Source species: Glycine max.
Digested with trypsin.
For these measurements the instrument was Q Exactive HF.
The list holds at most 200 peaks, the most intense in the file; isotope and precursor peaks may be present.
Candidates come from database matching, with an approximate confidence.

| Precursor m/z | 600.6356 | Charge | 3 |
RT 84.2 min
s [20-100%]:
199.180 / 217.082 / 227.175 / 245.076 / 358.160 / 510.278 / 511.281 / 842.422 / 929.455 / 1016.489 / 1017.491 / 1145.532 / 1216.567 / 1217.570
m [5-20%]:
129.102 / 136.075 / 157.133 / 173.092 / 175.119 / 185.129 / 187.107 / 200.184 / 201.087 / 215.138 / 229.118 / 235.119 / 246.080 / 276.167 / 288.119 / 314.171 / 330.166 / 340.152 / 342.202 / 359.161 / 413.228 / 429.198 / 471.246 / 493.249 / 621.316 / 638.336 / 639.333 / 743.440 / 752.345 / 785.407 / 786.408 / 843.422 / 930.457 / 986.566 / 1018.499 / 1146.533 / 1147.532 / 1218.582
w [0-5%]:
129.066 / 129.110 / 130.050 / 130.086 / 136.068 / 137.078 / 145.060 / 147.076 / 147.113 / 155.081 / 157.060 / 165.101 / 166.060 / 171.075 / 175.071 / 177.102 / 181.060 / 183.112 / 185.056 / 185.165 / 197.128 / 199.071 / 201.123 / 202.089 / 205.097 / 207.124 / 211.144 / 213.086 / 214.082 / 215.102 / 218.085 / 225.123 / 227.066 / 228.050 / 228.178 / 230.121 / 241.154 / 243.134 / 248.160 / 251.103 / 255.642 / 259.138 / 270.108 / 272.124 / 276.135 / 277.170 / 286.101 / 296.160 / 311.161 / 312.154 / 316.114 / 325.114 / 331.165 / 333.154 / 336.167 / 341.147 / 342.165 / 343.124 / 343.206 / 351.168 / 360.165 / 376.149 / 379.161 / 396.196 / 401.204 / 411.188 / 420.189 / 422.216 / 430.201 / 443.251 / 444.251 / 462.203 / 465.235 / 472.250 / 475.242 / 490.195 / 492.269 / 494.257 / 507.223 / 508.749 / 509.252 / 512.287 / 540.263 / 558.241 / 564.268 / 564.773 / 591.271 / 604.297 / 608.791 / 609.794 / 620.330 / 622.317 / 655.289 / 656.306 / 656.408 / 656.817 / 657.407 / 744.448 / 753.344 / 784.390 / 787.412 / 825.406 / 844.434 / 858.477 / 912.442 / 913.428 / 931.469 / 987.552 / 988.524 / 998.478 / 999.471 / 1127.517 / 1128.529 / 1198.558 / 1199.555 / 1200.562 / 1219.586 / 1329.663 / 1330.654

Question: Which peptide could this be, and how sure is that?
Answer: LIDEIAESSGFQPHTR [0.99]

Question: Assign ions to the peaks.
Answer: 145.060 is int. SG, 147.076 is int. SS-CO, 157.060 is int. SS-H2O, 157.133 is int. IA-CO, 173.092 is int. AE-CO, 175.071 is int. SS, 175.119 is y1, 177.102 is int. GF-CO, 185.129 is int. IA, 199.071 is int. ES-H2O, 199.180 is a2, 200.184 is a2+i, 201.087 is int. AE, 201.123 is int. ID-CO, 202.089 is int. AE+i, 205.097 is int. GF, 207.124 is int. PH-CO, 215.138 is int. EI-CO, 217.082 is int. ES, 218.085 is int. ES+i, 225.123 is int. EI-H2O, 227.066 is int. DE-H2O, 227.175 is b2, 228.178 is b2+i, 229.118 is int. ID, 230.121 is int. ID+i, 235.119 is int. PH, 243.134 is int. EI, 245.076 is int. DE, 246.080 is int. DE+i, 255.642 is y4^2, 259.138 is y2-NH3, 270.108 is int. AES-H2O, 276.135 is int. FQ, 276.167 is y2, 277.170 is y2+i, 288.119 is int. AES, 296.160 is int. EIA-H2O, 311.161 is y5-NH3^2, 314.171 is int. EIA, 333.154 is int. GFQ, 336.167 is int. PHT, 340.152 is int. IDE-H2O, 342.202 is b3, 343.206 is b3+i, 358.160 is int. IDE, 359.161 is int. IDE+i, 360.165 is int. IDE+2i, 379.161 is int. SSGF, 396.196 is y3-NH3, 401.204 is int. IAES, 413.228 is y3, 420.189 is int. SGFQ, 429.198 is int. DEIA, 430.201 is int. DEIA+i, 443.251 is a4, 444.251 is a4+i, 465.235 is y8^2, 471.246 is b4, 472.250 is b4+i, 492.269 is y4-H2O, 493.249 is y4-NH3, 494.257 is y4-NH3+i, 508.749 is y9^2, 509.252 is y9^2+i, 510.278 is y4, 511.281 is y4+i, 512.287 is y4+2i, 564.268 is y10-H2O^2, 564.773 is y10-H2O^2+i, 608.791 is y11^2, 620.330 is y5-H2O, 621.316 is y5-NH3, 622.317 is y5-NH3+i, 638.336 is y5, 639.333 is y5+i, 656.817 is y12-NH3^2, 785.407 is y6, 786.408 is y6+i, 787.412 is y6+2i, 825.406 is y7-NH3, 842.422 is y7, 843.422 is y7+i, 929.455 is y8, 930.457 is y8+i, 998.478 is y9-H2O, 999.471 is y9-NH3, 1016.489 is y9, 1017.491 is y9+i, 1018.499 is y9+2i, 1127.517 is y10-H2O, 1145.532 is y10, 1146.533 is y10+i, 1147.532 is y10+2i, 1198.558 is y11-H2O, 1199.555 is y11-NH3, 1200.562 is y11-NH3+i, 1216.567 is y11, 1217.570 is y11+i, 1218.582 is y11+2i, 1219.586 is y11+3i, 1329.663 is y12